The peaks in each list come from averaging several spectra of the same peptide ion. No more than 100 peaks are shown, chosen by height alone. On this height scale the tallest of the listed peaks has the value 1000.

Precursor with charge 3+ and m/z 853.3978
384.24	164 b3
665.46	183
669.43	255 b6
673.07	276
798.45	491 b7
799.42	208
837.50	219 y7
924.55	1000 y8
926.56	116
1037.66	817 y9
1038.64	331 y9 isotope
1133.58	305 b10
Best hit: M[Oxidation]VHN[Deamidated]GIEYGDM[Oxidation]QLISEAYDVLK - good, 90%
Mods: oxidation on M1, deamidation on N4 and oxidation on M11; Chemical formula: C111H172N26O39S2; Calculated monoisotopic mass: 2557.1716 Da; Explained intensity: 82%; Residues whose order the peaks leave open: M1-H3, N4-I6, Y8-D10, M11-L13, E16-K22

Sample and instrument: The sample analysed here came from Zea mays. Fragmentation technique: HCD. Low-resolution MS/MS; allow 0.5 m/z on fragment masses.